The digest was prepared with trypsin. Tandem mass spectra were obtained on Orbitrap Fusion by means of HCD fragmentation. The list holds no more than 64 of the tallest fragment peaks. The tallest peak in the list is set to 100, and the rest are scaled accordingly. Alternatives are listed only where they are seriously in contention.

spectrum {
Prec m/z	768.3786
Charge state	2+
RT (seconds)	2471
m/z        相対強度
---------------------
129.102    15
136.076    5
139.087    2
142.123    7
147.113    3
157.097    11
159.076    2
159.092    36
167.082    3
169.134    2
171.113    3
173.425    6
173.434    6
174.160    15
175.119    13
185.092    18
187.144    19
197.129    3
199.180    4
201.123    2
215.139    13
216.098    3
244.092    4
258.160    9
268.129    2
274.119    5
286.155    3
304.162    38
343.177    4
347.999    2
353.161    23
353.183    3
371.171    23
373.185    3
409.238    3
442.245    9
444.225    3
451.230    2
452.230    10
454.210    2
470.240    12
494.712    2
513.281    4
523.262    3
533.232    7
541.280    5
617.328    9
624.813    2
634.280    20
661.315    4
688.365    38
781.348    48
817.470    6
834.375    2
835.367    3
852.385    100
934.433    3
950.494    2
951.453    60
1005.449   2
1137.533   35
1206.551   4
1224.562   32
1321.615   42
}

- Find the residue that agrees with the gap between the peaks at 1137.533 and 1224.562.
  The residue mass of serine (S) is 87.032, which matches the gap of 87.029.

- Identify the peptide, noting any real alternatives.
  ITPSWVAFTNDER
Estimated confidence: almost certain

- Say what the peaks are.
  175.119: y(1) +R
304.162: y(2) +E
533.232: y(4) +ND
634.280: y(5) +T
781.348: y(6) +F
852.385: y(7) +A
951.453: y(8) +V
1137.533: y(9) +W
1224.562: y(10) +S
1321.615: y(11) +P
661.315: y(11)^2+
215.139: b(2) +IT
834.375: y(7)-H2O
934.433: y(8)-NH3
1206.551: y(10)-H2O
197.129: b(2)-H2O
187.144: a(2)
157.097: int(PS-CO)
167.082: int(PS-H2O)
171.113: int(VA)
185.092: int(PS)
216.098: int(TN)
258.160: int(WV-CO)
274.119: int(SW)
286.155: int(WV)
353.161: int(PSW-H2O)
371.171: int(PSW)
373.185: int(SWV)
444.225: int(SWVA)
470.240: int(PSWV)
541.280: int(PSWVA)
159.092: imm W